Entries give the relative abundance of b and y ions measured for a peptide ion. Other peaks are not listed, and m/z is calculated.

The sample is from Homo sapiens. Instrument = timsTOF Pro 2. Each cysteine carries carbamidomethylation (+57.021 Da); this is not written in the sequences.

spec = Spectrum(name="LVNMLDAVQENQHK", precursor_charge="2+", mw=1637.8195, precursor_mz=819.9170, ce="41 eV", Mz=[213.160, 284.172, 327.203, 412.230, 458.243, 526.273, 571.327, 655.316, 686.354, 757.391, 783.374, 882.443, 953.480, 1068.507, 1181.591, 1312.631, 1426.674], rel_int=[13.4, 13.8, 100.0, 27.9, 44.2, 22.1, 21.4, 21.4, 15.6, 3.6, 19.9, 15.2, 43.5, 48.6, 17.7, 21.7, 9.8], ion=["b2", "y2", "b3", "y3", "b4", "y4", "b5", "y5", "b6", "b7", "y6", "y7", "y8", "y9", "y10", "y11", "y12"])

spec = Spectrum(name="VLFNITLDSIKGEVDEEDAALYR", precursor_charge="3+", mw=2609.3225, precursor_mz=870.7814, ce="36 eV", Mz=[213.160, 338.182, 451.266, 474.271, 483.730, 522.303, 541.243, 587.355, 590.778, 593.341, 655.299, 688.403, 708.367, 715.898, 747.857, 801.487, 804.399, 837.410, 847.915, 905.429, 916.514, 951.988, 961.971, 966.453, 1012.495, 1069.037, 1080.539, 1081.480, 1116.630, 1126.058, 1180.548, 1199.592, 1366.612, 1494.707], rel_int=[9.4, 20.5, 22.8, 24.4, 34.6, 26.8, 20.5, 26.8, 29.1, 41.7, 17.3, 16.5, 35.4, 60.6, 18.1, 22.8, 21.3, 18.1, 26.0, 77.1, 21.3, 29.9, 44.9, 35.4, 44.9, 28.3, 42.5, 33.9, 8.7, 36.2, 21.3, 100.0, 8.7, 8.7], ion=["b2", "y2", "y3", "b4", "y8^2", "y4", "y9^2", "b5", "y10^2", "y5", "y11^2", "b6", "y6", "b13^2", "y13^2", "b7", "y14^2", "y7", "y15^2", "y16^2", "b8", "b17^2", "y17^2", "y8", "y18^2", "y19^2", "b20^2", "y9", "b10", "y20^2", "y10", "y21^2", "y12", "y13"])

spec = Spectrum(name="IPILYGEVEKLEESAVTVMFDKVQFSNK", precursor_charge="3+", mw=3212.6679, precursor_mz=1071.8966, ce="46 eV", Mz=[211.144, 324.228, 348.188, 437.312, 495.256, 600.376, 622.311, 623.315, 657.397, 692.890, 722.369, 722.383, 757.411, 786.440, 800.927, 836.446, 850.478, 850.937, 885.508, 986.038, 1014.551, 1036.522, 1051.558, 1100.570, 1112.573, 1142.646, 1214.625, 1243.614, 1246.653, 1255.730, 1279.146, 1307.657, 1360.217, 1389.189, 1443.730, 1445.731, 1513.815, 1534.288], rel_int=[47.9, 100.0, 52.1, 34.7, 27.5, 26.5, 43.9, 77.5, 36.7, 29.6, 42.8, 35.7, 56.1, 31.6, 54.1, 52.1, 30.6, 72.5, 22.4, 32.6, 36.7, 33.7, 34.7, 27.5, 25.5, 21.4, 25.5, 41.8, 10.2, 12.2, 35.7, 58.2, 81.6, 30.6, 45.9, 30.6, 24.5, 30.6], ion=["b2", "b3", "y3", "b4", "y4", "b5", "y10^2", "y5", "b6", "b12^2", "y12^2", "y6", "b13^2", "b7", "b14^2", "b15^2", "y7", "y15^2", "b8", "b18^2", "b9", "y18^2", "b19^2", "y19^2", "y9", "b10", "y21^2", "y10", "b22^2", "b11", "y22^2", "y23^2", "b24^2", "y24^2", "y12", "y25^2", "b13", "b27^2"])

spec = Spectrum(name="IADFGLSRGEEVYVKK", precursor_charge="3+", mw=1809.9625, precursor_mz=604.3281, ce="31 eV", Mz=[275.208, 300.155, 476.261, 537.340, 597.828, 617.329, 636.408, 654.370, 682.880, 756.414, 765.451, 813.928, 849.446], rel_int=[63.6, 98.5, 47.0, 57.6, 69.7, 16.7, 86.4, 65.1, 54.5, 53.0, 72.7, 100.0, 40.9], ion=["y2", "b3", "y8^2", "y4", "y10^2", "b6", "y5", "y11^2", "y12^2", "y13^2", "y6", "y14^2", "y15^2"])

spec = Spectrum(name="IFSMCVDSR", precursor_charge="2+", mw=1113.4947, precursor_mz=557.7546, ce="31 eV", Mz=[261.160, 262.151, 348.192, 377.178, 476.246, 636.277, 767.317, 854.349, 1001.418], rel_int=[57.0, 74.7, 26.6, 34.2, 100.0, 60.7, 72.2, 32.9, 59.5], ion=["b2", "y2", "b3", "y3", "y4", "y5", "y6", "y7", "y8"])

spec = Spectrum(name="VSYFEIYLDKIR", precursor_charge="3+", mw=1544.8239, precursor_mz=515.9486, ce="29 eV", Mz=[416.298, 460.782, 497.239, 531.325, 598.837, 644.409, 680.369, 723.885, 807.472, 920.556, 1049.599, 1196.667], rel_int=[100.0, 91.6, 36.6, 78.9, 32.4, 15.5, 63.4, 29.6, 98.6, 77.4, 16.9, 15.5], ion=["y3", "y7^2", "b4", "y4", "y9^2", "y5", "y10^2", "y11^2", "y6", "y7", "y8", "y9"])

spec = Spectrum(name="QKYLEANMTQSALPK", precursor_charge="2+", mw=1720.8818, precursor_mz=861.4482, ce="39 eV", Mz=[244.166, 257.161, 357.250, 420.224, 515.319, 533.308, 643.377, 662.351, 733.388, 744.425, 875.466, 989.508, 1060.546, 1079.519, 1189.588, 1294.610, 1302.672, 1365.647, 1465.736, 1478.731], rel_int=[16.1, 62.9, 16.1, 38.7, 33.9, 37.1, 21.0, 17.7, 41.9, 91.9, 33.9, 53.2, 100.0, 48.4, 16.1, 69.3, 35.5, 37.1, 16.1, 41.9], ion=["y2", "b2", "y3", "b3", "y5", "b4", "y6", "b5", "b6", "y7", "y8", "y9", "y10", "b9", "y11", "b11", "y12", "b12", "y13", "b13"])

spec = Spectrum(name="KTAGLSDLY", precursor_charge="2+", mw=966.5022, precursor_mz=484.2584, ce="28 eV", Mz=[295.165, 301.187, 358.208, 471.293, 558.325, 673.352, 786.436, 839.415], rel_int=[7.8, 7.1, 39.7, 43.3, 25.5, 100.0, 31.9, 18.4], ion=["y2", "b3", "b4", "b5", "b6", "b7", "b8", "y8"])

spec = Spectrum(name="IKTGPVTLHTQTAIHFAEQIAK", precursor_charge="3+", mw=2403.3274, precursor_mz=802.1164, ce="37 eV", Mz=[242.186, 330.190, 343.234, 400.255, 472.253, 524.811, 588.335, 596.377, 659.372, 729.391, 731.425, 797.920, 799.954, 806.441, 854.462, 873.489, 943.500, 947.567, 973.528, 1003.047, 1031.558, 1037.558, 1048.615, 1056.584, 1082.081, 1094.100, 1127.621, 1228.668, 1457.775], rel_int=[42.7, 26.0, 26.7, 49.6, 42.7, 10.7, 29.0, 22.9, 22.1, 22.1, 20.6, 23.7, 20.6, 32.1, 40.5, 16.0, 16.0, 31.3, 69.5, 45.0, 29.0, 29.0, 16.8, 19.1, 100.0, 20.6, 87.0, 8.4, 18.3], ion=["b2", "y6^2", "b3", "b4", "y8^2", "b10^2", "y5", "b6", "y6", "y13^2", "b14^2", "y14^2", "b15^2", "y7", "y15^2", "b16^2", "y8", "b9", "b18^2", "y18^2", "y19^2", "b19^2", "b10", "y9", "y20^2", "b20^2", "y10", "y11", "y13"])

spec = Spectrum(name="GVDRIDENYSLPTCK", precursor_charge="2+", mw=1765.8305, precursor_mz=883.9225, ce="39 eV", Mz=[428.225, 505.244, 618.328, 656.336, 785.379, 868.423, 1062.485, 1149.517, 1226.536, 1262.601, 1359.654, 1460.702, 1620.732], rel_int=[67.1, 100.0, 65.8, 32.9, 27.4, 98.6, 71.2, 17.8, 46.6, 64.4, 53.4, 24.7, 15.1], ion=["b4", "y4", "y5", "b6", "b7", "y7", "b9", "b10", "y10", "b11", "b12", "b13", "b14"])

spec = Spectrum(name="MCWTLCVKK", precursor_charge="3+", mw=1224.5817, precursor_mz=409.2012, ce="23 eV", Mz=[275.208, 292.078, 324.199, 374.276, 467.763, 478.158, 534.307, 579.205, 647.391, 748.439, 934.518], rel_int=[60.3, 17.9, 70.5, 70.5, 29.5, 30.8, 100.0, 44.9, 28.2, 59.0, 52.6], ion=["y2", "b2", "y5^2", "y3", "y7^2", "b3", "y4", "b4", "y5", "y6", "y7"])

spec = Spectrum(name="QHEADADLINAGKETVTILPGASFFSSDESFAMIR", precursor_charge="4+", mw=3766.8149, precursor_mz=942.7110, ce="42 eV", Mz=[266.125, 395.167, 497.235, 571.761, 581.231, 637.349, 645.295, 652.269, 682.334, 718.829, 724.381, 853.424, 874.901, 897.437, 931.443, 953.979, 968.451, 993.464, 1010.521, 1038.509, 1055.483, 1107.506, 1142.515, 1166.593, 1178.544, 1240.127, 1289.583, 1594.721, 1651.742], rel_int=[92.0, 30.7, 60.0, 13.3, 32.0, 85.4, 36.0, 37.3, 14.7, 100.0, 16.0, 42.7, 42.7, 74.7, 38.7, 37.3, 58.6, 17.3, 77.3, 30.7, 29.3, 54.7, 69.3, 65.3, 13.3, 46.7, 30.7, 30.7, 45.3], ion=["b2", "b3", "b9^2", "y10^2", "b5", "y5", "y11^2", "b6", "b13^2", "y12^2", "y6", "y7", "y16^2", "b17^2", "y17^2", "b18^2", "y8", "b9", "b19^2", "y19^2", "y9", "b10", "y10", "b23^2", "b11", "b24^2", "y11", "y14", "y15"])